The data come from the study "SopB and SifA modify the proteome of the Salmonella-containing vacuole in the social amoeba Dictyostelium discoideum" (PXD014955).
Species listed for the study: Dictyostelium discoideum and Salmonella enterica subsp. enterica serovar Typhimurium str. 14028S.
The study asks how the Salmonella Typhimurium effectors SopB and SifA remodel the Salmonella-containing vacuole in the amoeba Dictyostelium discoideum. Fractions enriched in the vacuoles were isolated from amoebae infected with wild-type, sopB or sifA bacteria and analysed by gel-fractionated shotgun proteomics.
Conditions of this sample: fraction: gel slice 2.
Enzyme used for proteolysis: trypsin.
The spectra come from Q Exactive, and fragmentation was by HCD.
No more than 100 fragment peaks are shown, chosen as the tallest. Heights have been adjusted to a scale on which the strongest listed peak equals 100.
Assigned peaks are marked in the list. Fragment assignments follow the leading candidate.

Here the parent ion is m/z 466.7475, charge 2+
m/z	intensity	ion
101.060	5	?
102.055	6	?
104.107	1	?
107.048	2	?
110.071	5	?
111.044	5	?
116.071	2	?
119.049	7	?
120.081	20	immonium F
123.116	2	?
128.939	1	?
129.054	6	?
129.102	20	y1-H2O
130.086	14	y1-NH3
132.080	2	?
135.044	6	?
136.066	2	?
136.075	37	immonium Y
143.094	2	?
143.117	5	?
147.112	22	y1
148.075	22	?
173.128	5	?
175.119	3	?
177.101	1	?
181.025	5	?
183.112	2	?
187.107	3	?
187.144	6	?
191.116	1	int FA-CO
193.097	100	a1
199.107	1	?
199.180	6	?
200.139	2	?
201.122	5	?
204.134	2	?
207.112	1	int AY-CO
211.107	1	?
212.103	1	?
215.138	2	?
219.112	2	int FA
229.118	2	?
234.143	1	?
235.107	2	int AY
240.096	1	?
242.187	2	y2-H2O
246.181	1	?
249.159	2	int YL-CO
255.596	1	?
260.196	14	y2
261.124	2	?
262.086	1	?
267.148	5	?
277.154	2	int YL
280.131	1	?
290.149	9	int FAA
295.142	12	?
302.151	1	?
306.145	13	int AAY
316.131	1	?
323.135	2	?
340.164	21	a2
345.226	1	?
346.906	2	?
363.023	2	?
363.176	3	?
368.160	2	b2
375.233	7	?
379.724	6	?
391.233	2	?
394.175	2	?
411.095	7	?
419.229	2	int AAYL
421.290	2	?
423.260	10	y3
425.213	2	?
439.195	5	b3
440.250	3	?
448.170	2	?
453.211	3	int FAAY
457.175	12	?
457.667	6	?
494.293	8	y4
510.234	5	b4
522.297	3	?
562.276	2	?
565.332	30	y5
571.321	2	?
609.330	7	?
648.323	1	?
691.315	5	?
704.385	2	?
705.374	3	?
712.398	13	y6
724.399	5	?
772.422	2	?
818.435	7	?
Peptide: (+57.02)-YFAAYLK
ID confidence: 0.90
Mods: carbamidomethylation on the N-terminus
Molecular formula: C47H65N9O11
Calculated monoisotopic mass: 931.4804 Da
Error: +0.1 ppm
Matched intensity: 58%
Cleavages seen: 6 of 6
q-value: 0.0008
Taxon: Dictyostelium discoideum
Neutral mass: 931.480 Da
Stretches of unproven order: none